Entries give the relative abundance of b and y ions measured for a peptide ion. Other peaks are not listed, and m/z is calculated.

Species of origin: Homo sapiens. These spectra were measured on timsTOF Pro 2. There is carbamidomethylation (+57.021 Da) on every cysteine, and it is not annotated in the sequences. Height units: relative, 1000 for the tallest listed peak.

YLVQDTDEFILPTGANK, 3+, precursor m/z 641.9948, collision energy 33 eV
261.156 ... 696 <y2>
504.282 ... 375 <b4>
587.315 ... 996 <y6>
619.309 ... 1000 <b5>
700.399 ... 442 <y7>
813.483 ... 366 <y8>
964.426 ... 451 <b8>
1111.494 ... 540 <b9>
1224.578 ... 451 <b10>

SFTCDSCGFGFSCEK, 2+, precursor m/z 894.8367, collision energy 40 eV
235.108 ... 1000 <b2>
336.155 ... 594 <b3>
436.186 ... 794 <y3>
523.218 ... 676 <y4>
670.286 ... 518 <y5>
727.308 ... 894 <y6>
858.276 ... 471 <b7>
874.376 ... 506 <y7>
915.297 ... 735 <b8>
931.398 ... 335 <y8>
1062.366 ... 471 <b9>
1091.428 ... 312 <y9>
1178.460 ... 612 <y10>
1293.487 ... 541 <y11>

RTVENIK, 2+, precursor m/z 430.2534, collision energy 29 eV
258.156 ... 168 <b2>
260.197 ... 169 <y2>
357.224 ... 151 <b3>
374.240 ... 134 <y3>
486.267 ... 749 <b4>
503.282 ... 112 <y4>
600.310 ... 1000 <b5>
703.398 ... 130 <y6>
713.394 ... 246 <b6>

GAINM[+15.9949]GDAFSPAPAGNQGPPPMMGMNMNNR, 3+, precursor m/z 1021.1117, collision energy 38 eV
289.162 ... 474 <y2>
403.205 ... 246 <y3>
646.772 ... 519 <y11++>
648.288 ... 408 <y5>
675.277 ... 397 <b7>
695.298 ... 493 <y12++>
723.809 ... 691 <y13++>
746.314 ... 456 <b8>
779.329 ... 268 <y6>
787.838 ... 1000 <y14++>
836.350 ... 379 <y7>
844.860 ... 452 <y15++>
873.371 ... 412 <y16++>
893.382 ... 276 <b9>
957.416 ... 349 <y18++>
967.391 ... 551 <y8>
980.414 ... 323 <b10>
992.934 ... 393 <y19++>
1041.460 ... 592 <y20++>
1084.976 ... 202 <y21++>
1148.504 ... 419 <b12>
1158.511 ... 507 <y22++>
1194.029 ... 459 <y23++>
1195.484 ... 489 <y10>
1292.537 ... 162 <y11>
1316.594 ... 379 <b14>
1389.589 ... 210 <y12>
1487.658 ... 151 <b16>
1672.738 ... 121 <b18>

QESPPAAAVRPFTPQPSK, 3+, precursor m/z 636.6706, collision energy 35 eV
234.145 ... 378 <y2>
331.198 ... 480 <y3>
345.140 ... 304 <b3>
556.309 ... 362 <y5>
649.864 ... 417 <y12++>
657.357 ... 365 <y6>
685.383 ... 304 <y13++>
733.909 ... 1000 <y14++>
782.436 ... 375 <y15++>
825.952 ... 688 <y16++>
901.478 ... 339 <y8>
1057.579 ... 255 <y9>
1298.722 ... 34 <y12>

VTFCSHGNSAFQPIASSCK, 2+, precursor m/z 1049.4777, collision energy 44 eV
307.143 ... 1000 <y2>
552.245 ... 619 <y5>
762.381 ... 881 <y7>
789.335 ... 524 <b7>
1366.642 ... 232 <y13>